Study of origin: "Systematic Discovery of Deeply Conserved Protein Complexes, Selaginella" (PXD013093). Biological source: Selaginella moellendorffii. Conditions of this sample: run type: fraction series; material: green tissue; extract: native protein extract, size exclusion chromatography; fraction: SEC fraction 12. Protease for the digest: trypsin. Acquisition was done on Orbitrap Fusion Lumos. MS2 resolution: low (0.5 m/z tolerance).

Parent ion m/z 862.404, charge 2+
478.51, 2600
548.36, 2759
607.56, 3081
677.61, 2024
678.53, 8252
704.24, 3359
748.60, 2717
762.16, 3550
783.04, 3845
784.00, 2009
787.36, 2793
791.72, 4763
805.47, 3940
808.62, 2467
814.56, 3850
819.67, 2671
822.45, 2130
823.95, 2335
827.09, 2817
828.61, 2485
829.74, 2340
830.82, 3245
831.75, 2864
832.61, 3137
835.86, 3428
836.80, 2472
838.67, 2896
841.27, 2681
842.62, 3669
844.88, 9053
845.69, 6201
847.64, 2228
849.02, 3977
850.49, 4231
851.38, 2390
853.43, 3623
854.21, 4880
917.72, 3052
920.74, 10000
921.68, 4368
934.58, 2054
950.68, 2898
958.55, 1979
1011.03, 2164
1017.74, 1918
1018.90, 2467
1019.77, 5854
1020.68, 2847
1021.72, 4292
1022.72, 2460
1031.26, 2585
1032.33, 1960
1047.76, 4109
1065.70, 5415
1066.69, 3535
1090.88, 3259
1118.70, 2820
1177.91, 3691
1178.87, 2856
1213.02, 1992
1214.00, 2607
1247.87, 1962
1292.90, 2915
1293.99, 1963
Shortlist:
1. ASDSANLDMAAELLM(ox)R, probability 0.99
Modifications: oxidation on M15
Elemental formula: C69H118N20O27S2
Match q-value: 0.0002
Precursor neutral mass: 1722.793 Da
Order not fixed by the main ion series: S2-L7, L13-R16
Identified fragments: 548.36 y(4) | 677.61 y(5) | 748.60 y(6) | 819.67 y(7) | 950.68 y(8) | 1065.70 y(9) | 827.09 y(15)(2+) | 853.43 precursor-H2O(2+) | 854.21 precursor-NH3(2+) | 1066.69 y(9) isotope